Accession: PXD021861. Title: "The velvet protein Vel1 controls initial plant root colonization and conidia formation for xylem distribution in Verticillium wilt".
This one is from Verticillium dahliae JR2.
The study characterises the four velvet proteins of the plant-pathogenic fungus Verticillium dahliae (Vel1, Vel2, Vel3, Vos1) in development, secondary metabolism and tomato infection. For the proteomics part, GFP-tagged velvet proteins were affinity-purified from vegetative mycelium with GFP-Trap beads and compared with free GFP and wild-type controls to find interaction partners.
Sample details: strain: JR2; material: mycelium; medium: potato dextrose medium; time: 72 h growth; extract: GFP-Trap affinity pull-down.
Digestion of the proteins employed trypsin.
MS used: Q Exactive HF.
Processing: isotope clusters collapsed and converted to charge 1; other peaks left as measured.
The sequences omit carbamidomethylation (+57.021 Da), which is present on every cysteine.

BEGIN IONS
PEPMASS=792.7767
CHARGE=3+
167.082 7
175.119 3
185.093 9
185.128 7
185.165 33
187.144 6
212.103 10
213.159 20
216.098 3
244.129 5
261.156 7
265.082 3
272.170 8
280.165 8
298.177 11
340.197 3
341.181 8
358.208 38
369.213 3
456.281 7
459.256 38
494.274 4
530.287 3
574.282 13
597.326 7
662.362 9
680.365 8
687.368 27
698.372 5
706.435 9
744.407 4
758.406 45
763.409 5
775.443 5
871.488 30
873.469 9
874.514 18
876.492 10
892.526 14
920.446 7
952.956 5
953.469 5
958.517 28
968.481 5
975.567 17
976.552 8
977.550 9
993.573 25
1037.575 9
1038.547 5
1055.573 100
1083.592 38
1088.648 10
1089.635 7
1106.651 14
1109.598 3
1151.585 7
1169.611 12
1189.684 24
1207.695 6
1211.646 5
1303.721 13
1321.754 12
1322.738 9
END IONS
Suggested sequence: LVTAALHSVTLTNPSLALDTPNK
ID confidence: confident, 99%
Molecular formula: C105H178N28O34
Mass error: +0.9 ppm
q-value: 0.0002
Peak identities: internal PS-H2O at 167.08 | internal PS at 185.09 | internal AL at 185.13 | a2+ at 185.17 | internal NP at 212.10 | b2+ at 213.16 | internal TN at 216.10 | y2-NH3+ at 244.13 | y2+ at 261.16 | internal PSL-H2O at 280.17 | internal PSL at 298.18 | y3-H2O+ at 340.20 | y3-NH3+ at 341.18 | y3+ at 358.21 | internal PSLA at 369.21 | b5+ at 456.28 | y4+ at 459.26 | y5+ at 574.28 | internal PSLALD at 597.33 | y6+ at 687.37 | b15-H2O++ at 744.41 | y7+ at 758.41 | b8-H2O+ at 775.44 | y8+ at 871.49 | b9-H2O+ at 874.51 | b9+ at 892.53 | y9+ at 958.52 | b10-H2O+ at 975.57 | b10+ at 993.57 | y10-NH3+ at 1038.55 | y10+ at 1055.57 | b11-H2O+ at 1088.65 | b11+ at 1106.65 | y11+ at 1169.61 | b12-H2O+ at 1189.68 | b12+ at 1207.70 | b13+ at 1321.75